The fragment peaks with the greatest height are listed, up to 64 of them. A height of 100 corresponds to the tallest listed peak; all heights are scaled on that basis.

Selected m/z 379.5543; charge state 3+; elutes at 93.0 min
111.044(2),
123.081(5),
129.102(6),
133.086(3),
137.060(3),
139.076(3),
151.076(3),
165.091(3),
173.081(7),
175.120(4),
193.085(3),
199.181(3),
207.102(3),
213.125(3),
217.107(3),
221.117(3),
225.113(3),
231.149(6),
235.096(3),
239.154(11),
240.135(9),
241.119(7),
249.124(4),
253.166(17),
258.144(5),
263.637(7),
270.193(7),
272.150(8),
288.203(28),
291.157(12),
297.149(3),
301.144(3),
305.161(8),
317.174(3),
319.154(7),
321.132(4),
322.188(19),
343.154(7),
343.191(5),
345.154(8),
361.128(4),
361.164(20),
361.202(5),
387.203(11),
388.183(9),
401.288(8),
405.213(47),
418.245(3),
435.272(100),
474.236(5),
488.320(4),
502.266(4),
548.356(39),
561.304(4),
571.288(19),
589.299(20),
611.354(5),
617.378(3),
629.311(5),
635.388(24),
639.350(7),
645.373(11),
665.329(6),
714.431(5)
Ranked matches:
1. KEFPSILRF (0.99)
PTMs: none; Elemental formula: C55H85N13O13; Explained intensity: 55%; Cleavages seen: 6 of 8; Protein match: Myeloid differentiation primary response protein MyD88 (MYD88, Q99836); Protein positions: 262-270; Species: Homo sapiens; Precursor neutral mass: 1135.641 Da; Stretches of unproven order: K1-E2, R8-F9
Fragment assignments:
111.044(2) = ?,
123.081(5) = ?,
129.102(6) = ?,
133.086(3) = ?,
137.060(3) = ?,
139.076(3) = ?,
151.076(3) = ?,
165.091(3) = ?,
173.081(7) = ?,
175.120(4) = ?,
193.085(3) = ?,
199.181(3) = ?,
207.102(3) = ?,
213.125(3) = ?,
217.107(3) = ?,
221.117(3) = ?,
225.113(3) = ?,
231.149(6) = ?,
235.096(3) = ?,
239.154(11) = ?,
240.135(9) = b2-18,
241.119(7) = b2-17,
249.124(4) = ?,
253.166(17) = ?,
258.144(5) = b2,
263.637(7) = ?,
270.193(7) = int LR,
272.150(8) = ?,
288.203(28) = ?,
291.157(12) = ?,
297.149(3) = ?,
301.144(3) = ?,
305.161(8) = y2-17,
317.174(3) = ?,
319.154(7) = ?,
321.132(4) = ?,
322.188(19) = y2,
343.154(7) = ?,
343.191(5) = ?,
345.154(8) = ?,
361.128(4) = ?,
361.164(20) = ?,
361.202(5) = ?,
387.203(11) = b3-18,
388.183(9) = b3-17,
401.288(8) = ?,
405.213(47) = b3,
418.245(3) = y3-17,
435.272(100) = y3,
474.236(5) = ?,
488.320(4) = ?,
502.266(4) = b4,
548.356(39) = y4,
561.304(4) = a5,
571.288(19) = b5-18,
589.299(20) = b5,
611.354(5) = ?,
617.378(3) = y5-18,
629.311(5) = ?,
635.388(24) = y5,
639.350(7) = ?,
645.373(11) = ?,
665.329(6) = ?,
714.431(5) = y6-18

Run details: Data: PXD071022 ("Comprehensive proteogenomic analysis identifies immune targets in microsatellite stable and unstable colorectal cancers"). The sample material stems from Homo sapiens. Sample details: material: primary tumor tissue (colon); clinical group: colorectal adenocarcinoma; extract: HLA class I peptides (W6/32 immunoprecipitation). Data were acquired on peptides that had not been treated with a protease. The instrument in this experiment was Orbitrap Ascend.